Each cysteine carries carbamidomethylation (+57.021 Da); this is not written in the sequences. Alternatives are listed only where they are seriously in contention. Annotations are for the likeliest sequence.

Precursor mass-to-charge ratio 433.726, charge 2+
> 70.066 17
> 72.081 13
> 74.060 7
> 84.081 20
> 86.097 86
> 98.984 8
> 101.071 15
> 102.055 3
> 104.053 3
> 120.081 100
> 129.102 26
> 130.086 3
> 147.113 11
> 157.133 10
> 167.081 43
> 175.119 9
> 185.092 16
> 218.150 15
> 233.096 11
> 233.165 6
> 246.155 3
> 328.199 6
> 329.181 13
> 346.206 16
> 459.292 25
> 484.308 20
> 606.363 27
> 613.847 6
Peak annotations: 147.113 (y1), 218.150 (y2), 346.206 (y3), 459.292 (y4), 606.363 (y5), 129.102 (y1-H2O), 130.086 (y1-NH3), 328.199 (y3-H2O), 329.181 (y3-NH3), 102.055 (a1), 233.096 (a2), 84.081 (Imm-K-NH3), 86.097 (Imm-L/I), 101.071 (Imm-Q), 104.053 (Imm-M), 120.081 (Imm-F)
Likeliest peptide: EMFLQAK (99%)
Modifications: none; Chemical formula: C39H63N9O11S; Monoisotopic mass: 865.4368 Da; Residues whose order the peaks leave open: E1-M2

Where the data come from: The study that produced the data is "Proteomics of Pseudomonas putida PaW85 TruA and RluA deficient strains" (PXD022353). The biological material was derived from Pseudomonas putida KT2440. Recorded for this sample: strain: PaW85 (KT2440 isogenic); material: whole cells; genotype: truA deletion; medium: M9 glucose + casamino acids; time: mid-log phase. Cleavage enzyme: trypsin. Data acquired on LTQ Orbitrap XL.